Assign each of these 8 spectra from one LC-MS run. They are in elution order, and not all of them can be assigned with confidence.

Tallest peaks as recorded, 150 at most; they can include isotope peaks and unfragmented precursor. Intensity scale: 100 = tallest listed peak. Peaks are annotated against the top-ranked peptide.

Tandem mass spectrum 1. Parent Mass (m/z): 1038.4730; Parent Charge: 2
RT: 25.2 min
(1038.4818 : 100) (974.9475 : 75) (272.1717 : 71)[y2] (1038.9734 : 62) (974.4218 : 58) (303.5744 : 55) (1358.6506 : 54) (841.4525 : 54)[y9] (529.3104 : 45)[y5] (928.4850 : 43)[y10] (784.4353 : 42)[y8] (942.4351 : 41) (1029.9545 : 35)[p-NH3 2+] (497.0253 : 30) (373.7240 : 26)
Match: AGPGSGSGM[+15.9949]GGGSATSGPGTGSLPR (favoured); or AGP[+15.9949]GSGSGMGGGSATSGPGTGSLPR (outside chance)
Observed mass: 2074.931 Da

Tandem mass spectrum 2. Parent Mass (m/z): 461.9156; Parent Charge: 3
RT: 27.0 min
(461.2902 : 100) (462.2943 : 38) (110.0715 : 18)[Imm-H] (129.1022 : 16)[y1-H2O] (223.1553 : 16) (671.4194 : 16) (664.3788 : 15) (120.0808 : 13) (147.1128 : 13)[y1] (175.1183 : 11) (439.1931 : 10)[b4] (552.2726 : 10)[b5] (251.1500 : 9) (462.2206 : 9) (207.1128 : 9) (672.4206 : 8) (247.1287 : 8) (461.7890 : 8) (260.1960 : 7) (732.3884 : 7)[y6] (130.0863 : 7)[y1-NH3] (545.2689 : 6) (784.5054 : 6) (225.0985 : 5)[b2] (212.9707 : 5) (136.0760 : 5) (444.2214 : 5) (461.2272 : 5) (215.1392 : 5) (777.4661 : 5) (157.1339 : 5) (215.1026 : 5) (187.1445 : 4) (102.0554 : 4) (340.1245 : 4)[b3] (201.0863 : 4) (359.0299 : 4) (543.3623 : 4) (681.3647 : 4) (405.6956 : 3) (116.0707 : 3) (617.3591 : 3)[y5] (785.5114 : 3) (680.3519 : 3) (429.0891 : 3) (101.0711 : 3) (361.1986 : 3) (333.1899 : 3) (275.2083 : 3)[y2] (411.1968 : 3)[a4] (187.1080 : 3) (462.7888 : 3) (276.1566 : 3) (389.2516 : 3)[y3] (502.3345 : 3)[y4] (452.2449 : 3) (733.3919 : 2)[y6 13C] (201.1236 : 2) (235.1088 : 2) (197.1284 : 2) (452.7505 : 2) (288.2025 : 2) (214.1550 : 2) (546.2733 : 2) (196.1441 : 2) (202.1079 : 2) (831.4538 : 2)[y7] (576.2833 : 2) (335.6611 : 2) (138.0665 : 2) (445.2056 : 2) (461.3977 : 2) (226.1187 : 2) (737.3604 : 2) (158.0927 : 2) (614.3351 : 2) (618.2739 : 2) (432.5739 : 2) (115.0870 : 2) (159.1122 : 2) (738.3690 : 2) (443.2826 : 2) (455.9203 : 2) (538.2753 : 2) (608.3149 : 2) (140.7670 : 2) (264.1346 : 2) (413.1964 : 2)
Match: SHDVIVDDLNKK as its M+1 isotope (secure)
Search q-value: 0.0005
Observed mass: 1382.725 Da (M+1 peak)

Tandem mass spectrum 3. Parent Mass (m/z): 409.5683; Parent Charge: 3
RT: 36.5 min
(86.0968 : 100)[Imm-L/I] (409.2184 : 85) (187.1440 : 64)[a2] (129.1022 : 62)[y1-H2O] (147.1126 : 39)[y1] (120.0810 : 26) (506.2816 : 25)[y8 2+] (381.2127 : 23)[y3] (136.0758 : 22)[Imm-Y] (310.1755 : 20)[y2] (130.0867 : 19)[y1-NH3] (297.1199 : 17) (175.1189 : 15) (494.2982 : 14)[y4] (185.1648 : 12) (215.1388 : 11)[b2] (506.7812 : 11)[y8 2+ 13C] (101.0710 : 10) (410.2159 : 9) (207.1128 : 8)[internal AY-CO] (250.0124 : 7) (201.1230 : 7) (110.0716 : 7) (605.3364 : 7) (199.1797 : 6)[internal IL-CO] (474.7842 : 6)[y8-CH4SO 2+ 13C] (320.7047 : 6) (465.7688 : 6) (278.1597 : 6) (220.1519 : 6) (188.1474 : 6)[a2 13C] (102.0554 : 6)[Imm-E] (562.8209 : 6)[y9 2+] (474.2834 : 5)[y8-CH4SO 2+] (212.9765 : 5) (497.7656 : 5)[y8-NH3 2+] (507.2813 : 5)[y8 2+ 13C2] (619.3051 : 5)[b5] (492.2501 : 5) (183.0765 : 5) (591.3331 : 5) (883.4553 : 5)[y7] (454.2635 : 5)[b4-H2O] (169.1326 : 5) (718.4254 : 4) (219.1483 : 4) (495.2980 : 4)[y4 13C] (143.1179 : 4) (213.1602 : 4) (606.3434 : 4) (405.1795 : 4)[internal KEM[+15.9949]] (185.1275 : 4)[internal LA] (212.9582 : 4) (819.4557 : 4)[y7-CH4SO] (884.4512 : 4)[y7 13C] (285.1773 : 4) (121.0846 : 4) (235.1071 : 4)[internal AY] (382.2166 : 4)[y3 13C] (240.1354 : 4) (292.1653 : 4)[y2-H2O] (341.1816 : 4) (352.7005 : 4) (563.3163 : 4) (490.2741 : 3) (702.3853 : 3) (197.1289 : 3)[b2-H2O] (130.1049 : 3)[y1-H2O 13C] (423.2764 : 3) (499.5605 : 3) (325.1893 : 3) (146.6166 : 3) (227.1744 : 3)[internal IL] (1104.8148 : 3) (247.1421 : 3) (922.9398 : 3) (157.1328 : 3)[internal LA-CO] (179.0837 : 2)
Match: TIKEM[+15.9949]ILAYK as its M+1 isotope (secure)
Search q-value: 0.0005
Observed mass: 1225.683 Da (M+1 peak)

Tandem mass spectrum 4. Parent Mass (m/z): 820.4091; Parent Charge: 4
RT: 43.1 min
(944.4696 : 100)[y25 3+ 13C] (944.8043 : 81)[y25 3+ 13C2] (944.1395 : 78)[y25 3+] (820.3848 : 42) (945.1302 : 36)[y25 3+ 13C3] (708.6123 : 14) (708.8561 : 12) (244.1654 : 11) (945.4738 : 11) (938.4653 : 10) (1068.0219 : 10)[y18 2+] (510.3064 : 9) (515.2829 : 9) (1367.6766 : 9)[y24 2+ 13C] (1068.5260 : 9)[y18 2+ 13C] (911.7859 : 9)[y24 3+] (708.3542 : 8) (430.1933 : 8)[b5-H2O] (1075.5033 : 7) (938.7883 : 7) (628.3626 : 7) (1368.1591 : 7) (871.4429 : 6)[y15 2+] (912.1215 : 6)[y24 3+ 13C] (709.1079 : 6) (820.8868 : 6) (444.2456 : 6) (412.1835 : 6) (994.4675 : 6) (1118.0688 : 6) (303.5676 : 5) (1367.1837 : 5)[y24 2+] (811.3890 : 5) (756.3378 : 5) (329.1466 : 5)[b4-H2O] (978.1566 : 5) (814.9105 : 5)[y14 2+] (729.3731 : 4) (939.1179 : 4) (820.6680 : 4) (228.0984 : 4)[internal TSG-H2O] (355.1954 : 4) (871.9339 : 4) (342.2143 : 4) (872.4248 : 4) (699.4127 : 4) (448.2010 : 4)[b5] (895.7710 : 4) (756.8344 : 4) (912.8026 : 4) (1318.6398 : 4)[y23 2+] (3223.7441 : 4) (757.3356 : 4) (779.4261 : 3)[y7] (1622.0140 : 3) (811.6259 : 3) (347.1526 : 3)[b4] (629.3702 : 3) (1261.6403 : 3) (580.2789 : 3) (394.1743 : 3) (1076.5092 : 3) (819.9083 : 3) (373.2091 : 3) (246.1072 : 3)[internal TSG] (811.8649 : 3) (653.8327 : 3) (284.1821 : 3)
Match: TTSGTPPDSSLVTYELHSRPEQDKFSQAAK as its M+1 isotope (probable)
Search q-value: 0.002
Observed mass: 3277.607 Da (M+1 peak)

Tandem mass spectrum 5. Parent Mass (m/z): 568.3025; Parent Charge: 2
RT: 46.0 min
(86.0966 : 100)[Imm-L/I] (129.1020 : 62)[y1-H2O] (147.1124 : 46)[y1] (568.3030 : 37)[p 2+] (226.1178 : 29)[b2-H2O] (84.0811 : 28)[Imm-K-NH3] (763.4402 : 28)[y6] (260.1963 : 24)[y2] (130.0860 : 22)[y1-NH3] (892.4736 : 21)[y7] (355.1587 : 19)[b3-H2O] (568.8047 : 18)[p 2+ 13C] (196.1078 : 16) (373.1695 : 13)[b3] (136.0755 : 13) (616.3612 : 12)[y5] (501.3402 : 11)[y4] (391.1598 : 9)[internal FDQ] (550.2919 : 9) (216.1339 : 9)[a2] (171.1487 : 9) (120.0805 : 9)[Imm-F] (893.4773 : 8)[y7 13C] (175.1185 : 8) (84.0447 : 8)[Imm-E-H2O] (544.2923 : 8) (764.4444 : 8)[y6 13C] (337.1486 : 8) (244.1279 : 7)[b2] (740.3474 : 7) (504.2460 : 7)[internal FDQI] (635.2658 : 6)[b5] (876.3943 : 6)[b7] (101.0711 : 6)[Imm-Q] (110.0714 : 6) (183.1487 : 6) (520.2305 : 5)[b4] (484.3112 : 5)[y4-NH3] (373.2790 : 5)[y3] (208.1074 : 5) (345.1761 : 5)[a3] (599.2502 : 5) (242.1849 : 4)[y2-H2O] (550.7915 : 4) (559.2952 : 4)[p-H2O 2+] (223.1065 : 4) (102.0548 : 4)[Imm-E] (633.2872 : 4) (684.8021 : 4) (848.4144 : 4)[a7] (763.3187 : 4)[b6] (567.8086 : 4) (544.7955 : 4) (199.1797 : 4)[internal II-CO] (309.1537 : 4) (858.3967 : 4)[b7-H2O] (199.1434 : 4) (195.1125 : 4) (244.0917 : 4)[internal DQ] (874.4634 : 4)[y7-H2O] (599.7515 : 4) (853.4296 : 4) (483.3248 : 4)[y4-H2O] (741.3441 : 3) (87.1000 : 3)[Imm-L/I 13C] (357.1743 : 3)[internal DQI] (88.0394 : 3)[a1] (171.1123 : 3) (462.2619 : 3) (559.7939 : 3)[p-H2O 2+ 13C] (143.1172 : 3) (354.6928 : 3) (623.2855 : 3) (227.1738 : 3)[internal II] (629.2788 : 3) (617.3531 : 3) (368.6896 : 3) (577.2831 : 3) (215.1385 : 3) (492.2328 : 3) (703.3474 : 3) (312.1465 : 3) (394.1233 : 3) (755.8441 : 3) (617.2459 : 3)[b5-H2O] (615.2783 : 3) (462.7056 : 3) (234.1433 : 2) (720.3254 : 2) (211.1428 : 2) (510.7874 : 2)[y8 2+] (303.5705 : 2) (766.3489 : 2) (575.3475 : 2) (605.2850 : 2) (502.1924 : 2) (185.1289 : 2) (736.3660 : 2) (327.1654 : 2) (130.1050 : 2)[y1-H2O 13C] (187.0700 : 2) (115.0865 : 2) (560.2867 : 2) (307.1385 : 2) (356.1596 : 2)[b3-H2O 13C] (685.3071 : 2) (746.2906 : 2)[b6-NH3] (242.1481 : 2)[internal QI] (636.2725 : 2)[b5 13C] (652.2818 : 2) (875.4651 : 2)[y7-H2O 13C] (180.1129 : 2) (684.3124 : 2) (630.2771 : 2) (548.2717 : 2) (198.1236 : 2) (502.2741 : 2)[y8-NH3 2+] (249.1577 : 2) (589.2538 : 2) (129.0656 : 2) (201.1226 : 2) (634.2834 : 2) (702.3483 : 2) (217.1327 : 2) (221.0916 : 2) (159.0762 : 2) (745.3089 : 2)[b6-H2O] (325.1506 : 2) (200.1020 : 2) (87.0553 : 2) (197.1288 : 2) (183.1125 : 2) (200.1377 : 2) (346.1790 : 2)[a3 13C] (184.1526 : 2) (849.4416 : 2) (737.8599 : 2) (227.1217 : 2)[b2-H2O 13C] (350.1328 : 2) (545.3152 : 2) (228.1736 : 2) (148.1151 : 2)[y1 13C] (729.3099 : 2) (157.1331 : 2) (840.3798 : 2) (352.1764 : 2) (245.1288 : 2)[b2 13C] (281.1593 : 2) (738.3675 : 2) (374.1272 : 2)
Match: [+27.9949]-SKEFDQIIK (probable)
Observed mass: 1134.590 Da

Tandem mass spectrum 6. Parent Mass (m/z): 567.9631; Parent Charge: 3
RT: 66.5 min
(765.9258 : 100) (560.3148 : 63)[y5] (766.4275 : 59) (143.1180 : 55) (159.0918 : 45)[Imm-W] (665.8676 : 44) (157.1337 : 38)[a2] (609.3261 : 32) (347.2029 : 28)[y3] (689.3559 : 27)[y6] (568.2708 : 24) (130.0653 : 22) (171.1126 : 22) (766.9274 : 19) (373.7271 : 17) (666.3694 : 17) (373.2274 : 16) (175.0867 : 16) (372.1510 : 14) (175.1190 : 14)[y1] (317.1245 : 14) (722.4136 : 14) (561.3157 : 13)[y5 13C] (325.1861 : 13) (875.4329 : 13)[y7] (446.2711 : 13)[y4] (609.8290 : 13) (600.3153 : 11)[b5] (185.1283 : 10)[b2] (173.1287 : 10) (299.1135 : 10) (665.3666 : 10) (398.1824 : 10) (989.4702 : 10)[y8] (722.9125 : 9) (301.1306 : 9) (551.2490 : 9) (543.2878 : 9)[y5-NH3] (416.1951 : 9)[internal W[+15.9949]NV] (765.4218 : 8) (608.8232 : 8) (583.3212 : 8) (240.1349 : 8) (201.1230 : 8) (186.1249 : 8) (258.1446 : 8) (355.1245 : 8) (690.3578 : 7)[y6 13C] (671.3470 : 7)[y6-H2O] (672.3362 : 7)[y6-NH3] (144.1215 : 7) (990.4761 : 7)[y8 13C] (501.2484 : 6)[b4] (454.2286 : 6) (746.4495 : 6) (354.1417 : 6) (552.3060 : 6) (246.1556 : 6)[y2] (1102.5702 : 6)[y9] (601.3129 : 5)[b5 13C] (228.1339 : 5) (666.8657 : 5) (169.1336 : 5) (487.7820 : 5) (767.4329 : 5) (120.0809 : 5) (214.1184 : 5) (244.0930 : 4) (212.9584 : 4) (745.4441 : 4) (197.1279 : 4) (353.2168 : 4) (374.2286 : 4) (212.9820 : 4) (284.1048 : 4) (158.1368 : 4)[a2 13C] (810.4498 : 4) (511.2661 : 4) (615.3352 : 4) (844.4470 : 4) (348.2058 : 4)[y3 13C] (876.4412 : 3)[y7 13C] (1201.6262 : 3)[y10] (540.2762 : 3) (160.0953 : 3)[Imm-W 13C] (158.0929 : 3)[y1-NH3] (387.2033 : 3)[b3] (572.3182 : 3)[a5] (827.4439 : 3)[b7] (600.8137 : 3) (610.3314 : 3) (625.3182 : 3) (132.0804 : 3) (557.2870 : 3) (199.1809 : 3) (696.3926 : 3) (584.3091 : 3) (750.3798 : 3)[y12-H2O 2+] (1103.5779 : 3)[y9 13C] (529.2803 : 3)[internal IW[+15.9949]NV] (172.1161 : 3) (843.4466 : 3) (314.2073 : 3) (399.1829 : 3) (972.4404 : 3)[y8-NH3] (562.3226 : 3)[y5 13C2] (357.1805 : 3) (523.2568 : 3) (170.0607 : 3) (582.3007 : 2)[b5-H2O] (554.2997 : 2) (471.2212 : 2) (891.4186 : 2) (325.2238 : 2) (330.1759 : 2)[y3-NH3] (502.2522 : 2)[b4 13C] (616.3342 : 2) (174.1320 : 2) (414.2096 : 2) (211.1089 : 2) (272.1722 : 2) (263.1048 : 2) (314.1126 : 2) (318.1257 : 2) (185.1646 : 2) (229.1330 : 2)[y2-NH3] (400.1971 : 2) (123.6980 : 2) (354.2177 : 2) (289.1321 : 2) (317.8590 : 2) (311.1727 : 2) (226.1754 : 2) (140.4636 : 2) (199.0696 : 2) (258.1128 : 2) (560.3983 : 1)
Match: AIW[+15.9949]NVINWENVTAR (favoured)
Observed mass: 1700.867 Da

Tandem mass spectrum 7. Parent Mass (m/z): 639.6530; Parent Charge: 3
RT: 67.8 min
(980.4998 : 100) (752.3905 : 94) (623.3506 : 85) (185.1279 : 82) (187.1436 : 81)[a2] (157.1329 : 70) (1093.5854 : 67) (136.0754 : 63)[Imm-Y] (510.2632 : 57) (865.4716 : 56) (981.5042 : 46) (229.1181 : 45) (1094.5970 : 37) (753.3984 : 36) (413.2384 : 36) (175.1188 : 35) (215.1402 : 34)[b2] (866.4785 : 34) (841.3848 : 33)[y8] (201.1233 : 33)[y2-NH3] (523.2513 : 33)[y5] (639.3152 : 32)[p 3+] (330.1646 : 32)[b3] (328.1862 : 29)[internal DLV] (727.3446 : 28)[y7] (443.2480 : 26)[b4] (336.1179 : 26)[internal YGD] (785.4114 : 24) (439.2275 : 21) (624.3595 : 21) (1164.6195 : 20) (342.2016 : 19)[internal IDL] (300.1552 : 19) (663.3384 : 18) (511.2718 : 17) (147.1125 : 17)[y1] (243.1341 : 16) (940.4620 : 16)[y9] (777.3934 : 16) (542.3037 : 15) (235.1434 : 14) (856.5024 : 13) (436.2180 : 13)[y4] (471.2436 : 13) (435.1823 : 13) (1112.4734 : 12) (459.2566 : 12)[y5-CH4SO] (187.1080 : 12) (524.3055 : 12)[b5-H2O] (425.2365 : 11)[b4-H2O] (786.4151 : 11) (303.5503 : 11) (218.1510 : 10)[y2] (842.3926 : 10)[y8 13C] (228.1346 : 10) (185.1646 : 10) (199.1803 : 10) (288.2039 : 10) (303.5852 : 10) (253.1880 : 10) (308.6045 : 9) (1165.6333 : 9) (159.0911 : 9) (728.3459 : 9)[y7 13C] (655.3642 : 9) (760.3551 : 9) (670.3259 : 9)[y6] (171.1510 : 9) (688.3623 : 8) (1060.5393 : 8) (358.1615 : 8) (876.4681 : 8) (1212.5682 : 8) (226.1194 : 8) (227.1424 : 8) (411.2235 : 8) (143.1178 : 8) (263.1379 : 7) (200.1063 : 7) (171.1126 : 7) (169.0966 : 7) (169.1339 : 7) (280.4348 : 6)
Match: TIDLVVYGDVNGFSAM[+15.9949]AK as its M+1 isotope (secure)
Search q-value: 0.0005
Observed mass: 1915.937 Da (M+1 peak)

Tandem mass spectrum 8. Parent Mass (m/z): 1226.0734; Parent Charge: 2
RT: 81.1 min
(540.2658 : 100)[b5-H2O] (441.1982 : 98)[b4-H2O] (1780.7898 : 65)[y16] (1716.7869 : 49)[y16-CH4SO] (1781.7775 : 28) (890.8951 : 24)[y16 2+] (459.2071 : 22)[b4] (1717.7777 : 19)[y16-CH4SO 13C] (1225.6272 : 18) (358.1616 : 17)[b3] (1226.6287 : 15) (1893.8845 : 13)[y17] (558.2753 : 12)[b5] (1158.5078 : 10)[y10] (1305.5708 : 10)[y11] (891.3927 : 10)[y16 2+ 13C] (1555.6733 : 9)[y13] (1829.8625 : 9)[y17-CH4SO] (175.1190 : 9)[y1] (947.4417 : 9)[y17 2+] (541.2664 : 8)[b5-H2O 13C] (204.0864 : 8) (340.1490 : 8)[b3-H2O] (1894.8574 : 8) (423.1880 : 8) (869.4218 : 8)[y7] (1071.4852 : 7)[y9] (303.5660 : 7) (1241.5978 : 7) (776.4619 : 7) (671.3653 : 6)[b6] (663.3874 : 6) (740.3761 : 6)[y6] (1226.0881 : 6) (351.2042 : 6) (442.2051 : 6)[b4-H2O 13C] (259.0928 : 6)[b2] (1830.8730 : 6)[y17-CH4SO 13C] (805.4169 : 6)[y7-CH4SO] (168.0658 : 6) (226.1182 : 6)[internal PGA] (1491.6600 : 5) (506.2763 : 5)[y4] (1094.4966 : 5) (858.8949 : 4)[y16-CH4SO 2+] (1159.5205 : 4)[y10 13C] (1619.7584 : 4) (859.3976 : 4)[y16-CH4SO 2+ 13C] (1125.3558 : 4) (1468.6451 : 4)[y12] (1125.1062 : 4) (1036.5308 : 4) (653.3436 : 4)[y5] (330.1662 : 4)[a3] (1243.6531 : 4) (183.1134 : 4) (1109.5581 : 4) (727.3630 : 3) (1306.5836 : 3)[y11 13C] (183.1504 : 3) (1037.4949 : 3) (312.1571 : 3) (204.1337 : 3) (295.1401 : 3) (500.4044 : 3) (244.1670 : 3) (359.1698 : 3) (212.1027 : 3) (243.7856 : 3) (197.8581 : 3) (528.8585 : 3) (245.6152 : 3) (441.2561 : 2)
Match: [+27.9949]-ETVTVLPGASYFSSDESFAM[+15.9949]IR (probable)
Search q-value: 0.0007
Observed mass: 2450.132 Da

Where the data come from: Organism(s): Bos taurus. Sample details: strain: German Holstein; material: kidney cortex and medulla; medium: total mixed ration, 15% crude protein. Digestion was done with trypsin. Instrument | Q Exactive HF.